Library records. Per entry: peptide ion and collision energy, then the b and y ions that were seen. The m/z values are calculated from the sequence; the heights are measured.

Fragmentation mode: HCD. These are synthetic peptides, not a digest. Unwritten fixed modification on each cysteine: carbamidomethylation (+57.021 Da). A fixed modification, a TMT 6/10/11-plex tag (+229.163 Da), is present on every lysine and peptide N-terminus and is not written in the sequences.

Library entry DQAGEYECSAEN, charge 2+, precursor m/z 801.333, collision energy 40
MZ=1269.5255 | i=20 | assignment=b9
MZ=1182.4935 | i=40 | assignment=b8
MZ=1022.4628 | i=210 | assignment=b7
MZ=893.4202 | i=300 | assignment=b6
MZ=730.3569 | i=999 | assignment=b5
MZ=601.3143 | i=250 | assignment=b4
MZ=544.2928 | i=220 | assignment=b3
MZ=473.2557 | i=200 | assignment=b2
MZ=345.1971 | i=180 | assignment=b1
MZ=262.1034 | i=30 | assignment=y2
MZ=133.0608 | i=150 | assignment=y1

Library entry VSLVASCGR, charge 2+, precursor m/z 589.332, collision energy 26
MZ=1003.5444 | i=140 | assignment=b8
MZ=946.5229 | i=120 | assignment=b7
MZ=849.4247 | i=999 | assignment=y8
MZ=786.4922 | i=200 | assignment=b6
MZ=762.3927 | i=150 | assignment=y7
MZ=699.4603 | i=380 | assignment=b5
MZ=649.3086 | i=220 | assignment=y6
MZ=628.4232 | i=390 | assignment=b4
MZ=550.2402 | i=170 | assignment=y5
MZ=529.3547 | i=220 | assignment=b3
MZ=479.2031 | i=90 | assignment=y4
MZ=416.2707 | i=170 | assignment=b2
MZ=392.1711 | i=30 | assignment=y3
MZ=329.2386 | i=689 | assignment=b1
MZ=232.1404 | i=40 | assignment=y2
MZ=175.1190 | i=140 | assignment=y1

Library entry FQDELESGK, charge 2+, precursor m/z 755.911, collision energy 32
MZ=1135.5469 | i=140 | assignment=b8
MZ=1134.5840 | i=330 | assignment=y8
MZ=1078.5254 | i=150 | assignment=b7
MZ=1006.5255 | i=290 | assignment=y7
MZ=991.4934 | i=450 | assignment=b6
MZ=891.4985 | i=699 | assignment=y6
MZ=862.4508 | i=300 | assignment=b5
MZ=762.4559 | i=360 | assignment=y5
MZ=749.3668 | i=450 | assignment=b4
MZ=649.3718 | i=350 | assignment=y4
MZ=620.3242 | i=999 | assignment=b3
MZ=520.3292 | i=599 | assignment=y3
MZ=505.2972 | i=270 | assignment=b2
MZ=433.2972 | i=240 | assignment=y2
MZ=377.2386 | i=430 | assignment=b1
MZ=376.2757 | i=230 | assignment=y1

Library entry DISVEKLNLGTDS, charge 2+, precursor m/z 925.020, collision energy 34
MZ=1504.8420 | i=30 | assignment=y12
MZ=1391.7579 | i=50 | assignment=y11
MZ=1357.8091 | i=20 | assignment=b8
MZ=1304.7260 | i=20 | assignment=y10
MZ=1243.7662 | i=20 | assignment=b7
MZ=1205.6575 | i=40 | assignment=y9
MZ=1130.6821 | i=40 | assignment=b6
MZ=1076.6149 | i=60 | assignment=y8
MZ=872.4983 | i=470 | assignment=b12^2+
MZ=814.9848 | i=90 | assignment=b11^2+
MZ=773.4243 | i=200 | assignment=b5
MZ=764.4610 | i=210 | assignment=b10^2+
MZ=735.9503 | i=310 | assignment=b9^2+
MZ=679.4082 | i=839 | assignment=b8^2+
MZ=644.3817 | i=150 | assignment=b4
MZ=622.3867 | i=290 | assignment=b7^2+
MZ=606.2729 | i=10 | assignment=y6
MZ=565.8447 | i=370 | assignment=b6^2+
MZ=545.3132 | i=260 | assignment=b3
MZ=492.2300 | i=20 | assignment=y5
MZ=458.2812 | i=280 | assignment=b2
MZ=379.1460 | i=20 | assignment=y4
MZ=345.1971 | i=999 | assignment=b1
MZ=322.1245 | i=20 | assignment=y3
MZ=221.0768 | i=50 | assignment=y2

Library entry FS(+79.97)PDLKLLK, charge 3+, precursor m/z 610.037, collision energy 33
MZ=756.3167 | i=100 | assignment=b4
MZ=670.3750 | i=20 | assignment=b7^2+
MZ=642.9364 | i=999 | assignment=y7^2+
MZ=613.8329 | i=50 | assignment=b6^2+
MZ=602.4438 | i=50 | assignment=y3
MZ=594.4100 | i=20 | assignment=y6^2+
MZ=544.2370 | i=190 | assignment=b2
MZ=536.8965 | i=889 | assignment=y5^2+
MZ=489.3598 | i=40 | assignment=y2
MZ=480.3545 | i=60 | assignment=y4^2+
MZ=377.2386 | i=50 | assignment=b1
MZ=376.2757 | i=60 | assignment=y1

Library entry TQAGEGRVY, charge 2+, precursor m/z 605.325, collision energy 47
MZ=879.4319 | i=160 | assignment=y8
MZ=773.3991 | i=380 | assignment=b6
MZ=751.3734 | i=240 | assignment=y7
MZ=716.3776 | i=699 | assignment=b5
MZ=680.3362 | i=200 | assignment=y6
MZ=623.3148 | i=50 | assignment=y5
MZ=587.3350 | i=799 | assignment=b4
MZ=530.3136 | i=669 | assignment=b3
MZ=494.2722 | i=689 | assignment=y4
MZ=465.2538 | i=180 | assignment=b7^2+
MZ=459.2765 | i=999 | assignment=b2
MZ=437.2507 | i=70 | assignment=y3
MZ=331.2179 | i=769 | assignment=b1
MZ=281.1496 | i=160 | assignment=y2
MZ=182.0812 | i=250 | assignment=y1

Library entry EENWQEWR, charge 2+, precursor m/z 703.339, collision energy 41
MZ=1047.4642 | i=120 | assignment=y7
MZ=1045.4788 | i=110 | assignment=b6
MZ=918.4217 | i=150 | assignment=y6
MZ=916.4362 | i=220 | assignment=b5
MZ=804.3787 | i=100 | assignment=y5
MZ=788.3776 | i=300 | assignment=b4
MZ=618.2994 | i=70 | assignment=y4
MZ=602.2983 | i=999 | assignment=b3
MZ=490.2408 | i=80 | assignment=y3
MZ=488.2554 | i=470 | assignment=b2
MZ=361.1983 | i=899 | assignment=y2
MZ=359.2128 | i=390 | assignment=b1
MZ=175.1190 | i=769 | assignment=y1

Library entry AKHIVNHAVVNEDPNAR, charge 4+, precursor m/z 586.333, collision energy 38
MZ=1084.5382 | i=40 | assignment=y10
MZ=1013.5010 | i=130 | assignment=y9
MZ=914.4326 | i=200 | assignment=y8
MZ=821.5013 | i=20 | assignment=b11^2+
MZ=815.3642 | i=180 | assignment=y7
MZ=714.9456 | i=30 | assignment=b9^2+
MZ=701.3213 | i=70 | assignment=y6
MZ=665.4114 | i=70 | assignment=b8^2+
MZ=629.8929 | i=170 | assignment=b7^2+
MZ=572.2787 | i=70 | assignment=y5
MZ=561.3634 | i=999 | assignment=b6^2+
MZ=504.3419 | i=240 | assignment=b5^2+
MZ=476.9662 | i=80 | assignment=b9^3+
MZ=457.2518 | i=869 | assignment=y4
MZ=454.8077 | i=170 | assignment=b4^2+
MZ=443.9434 | i=460 | assignment=b8^3+
MZ=420.2643 | i=559 | assignment=b7^3+
MZ=398.2657 | i=190 | assignment=b3^2+
MZ=374.5780 | i=100 | assignment=b6^3+
MZ=336.5637 | i=20 | assignment=b5^3+
MZ=329.7362 | i=10 | assignment=b2^2+
MZ=246.1561 | i=20 | assignment=y2
MZ=229.1295 | i=20 | assignment=y4^2+
MZ=175.1190 | i=80 | assignment=y1

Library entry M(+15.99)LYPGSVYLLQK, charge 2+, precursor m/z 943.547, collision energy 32
MZ=1509.8878 | i=90 | assignment=y11
MZ=1396.8037 | i=180 | assignment=y10
MZ=1382.7592 | i=40 | assignment=b10
MZ=1269.6750 | i=50 | assignment=b9
MZ=1233.7405 | i=999 | assignment=y9
MZ=1156.5909 | i=40 | assignment=b8
MZ=1136.6876 | i=70 | assignment=y8
MZ=1079.6663 | i=70 | assignment=y7
MZ=993.5276 | i=40 | assignment=b7
MZ=992.6342 | i=70 | assignment=y6
MZ=893.5658 | i=200 | assignment=y5
MZ=807.4272 | i=20 | assignment=b5
MZ=750.4058 | i=10 | assignment=b4
MZ=730.5024 | i=140 | assignment=y4
MZ=698.9055 | i=20 | assignment=y10^2+
MZ=653.3530 | i=569 | assignment=b3
MZ=617.4184 | i=250 | assignment=y3
MZ=504.3343 | i=300 | assignment=y2
MZ=490.2897 | i=280 | assignment=b2
MZ=377.2056 | i=240 | assignment=b1
MZ=376.2757 | i=320 | assignment=y1

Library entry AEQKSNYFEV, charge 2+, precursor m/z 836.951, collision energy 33
MZ=1372.6946 | i=50 | assignment=y9
MZ=1279.7047 | i=20 | assignment=b7
MZ=1243.6520 | i=60 | assignment=y8
MZ=1116.6414 | i=50 | assignment=b6
MZ=1115.5934 | i=30 | assignment=y7
MZ=915.5664 | i=30 | assignment=b4
MZ=778.4115 | i=999 | assignment=b9^2+
MZ=713.8902 | i=679 | assignment=b8^2+
MZ=640.3560 | i=709 | assignment=b7^2+
MZ=558.8243 | i=390 | assignment=b6^2+
MZ=558.3085 | i=80 | assignment=b3
MZ=501.8029 | i=70 | assignment=b5^2+
MZ=430.2499 | i=120 | assignment=b2
MZ=394.1973 | i=10 | assignment=y3
MZ=301.2073 | i=110 | assignment=b1